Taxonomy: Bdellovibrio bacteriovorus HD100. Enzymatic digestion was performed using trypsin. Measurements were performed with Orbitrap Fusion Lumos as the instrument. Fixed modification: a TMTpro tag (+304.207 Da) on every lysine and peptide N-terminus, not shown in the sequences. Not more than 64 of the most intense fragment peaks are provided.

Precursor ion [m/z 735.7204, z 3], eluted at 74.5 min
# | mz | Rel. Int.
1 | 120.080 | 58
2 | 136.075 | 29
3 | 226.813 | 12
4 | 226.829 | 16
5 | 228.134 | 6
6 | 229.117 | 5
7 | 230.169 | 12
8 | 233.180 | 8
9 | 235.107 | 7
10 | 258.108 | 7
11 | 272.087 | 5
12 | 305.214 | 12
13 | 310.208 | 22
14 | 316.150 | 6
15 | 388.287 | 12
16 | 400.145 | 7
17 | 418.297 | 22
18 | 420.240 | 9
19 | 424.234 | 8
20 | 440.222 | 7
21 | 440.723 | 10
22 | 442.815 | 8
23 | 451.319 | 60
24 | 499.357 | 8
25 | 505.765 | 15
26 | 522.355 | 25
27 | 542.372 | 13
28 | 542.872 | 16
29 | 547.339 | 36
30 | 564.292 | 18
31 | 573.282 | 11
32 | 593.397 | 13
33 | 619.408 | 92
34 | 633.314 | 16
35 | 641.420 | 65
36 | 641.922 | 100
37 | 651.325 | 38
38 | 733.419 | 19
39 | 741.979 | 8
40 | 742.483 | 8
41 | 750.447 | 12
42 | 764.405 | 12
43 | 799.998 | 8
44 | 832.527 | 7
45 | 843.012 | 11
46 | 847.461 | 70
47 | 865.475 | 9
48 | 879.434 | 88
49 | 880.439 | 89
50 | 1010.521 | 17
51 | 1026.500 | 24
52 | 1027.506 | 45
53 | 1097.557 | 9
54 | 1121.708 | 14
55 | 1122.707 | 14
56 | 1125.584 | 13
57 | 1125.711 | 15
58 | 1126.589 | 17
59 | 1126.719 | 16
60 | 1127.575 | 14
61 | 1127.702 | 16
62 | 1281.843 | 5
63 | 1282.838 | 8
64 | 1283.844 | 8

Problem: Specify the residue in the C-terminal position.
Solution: Lysine, symbol K.

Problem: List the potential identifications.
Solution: IEWNYSTAADMPAK
Posterior probability: 99%

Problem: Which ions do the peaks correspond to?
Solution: 451.319 -> y1 +K | 522.355 -> y2 +A | 619.408 -> y3 +P | 310.208 -> y3^2+ | 750.447 -> y4 +M | 865.475 -> y5 +D | 418.297 -> b1 +I | 547.339 -> b2 +E | 733.419 -> b3 +W | 847.461 -> b4 +N | 1010.521 -> b5 +Y | 1097.557 -> b6 +S | 424.234 -> y5-H2O^2+ | 258.108 -> internal-AAD | 136.075 -> Y immonium | 305.214 -> whole tag
Probably mixed in: DGSSIDFVQSDSLPTSLKK, 4+, precursor 734.91. Ions: 564.292 -> b3 | 651.325 -> b4 | 764.405 -> b5 | 879.434 -> b6 | 1026.500 -> b7 | 1281.843 -> y6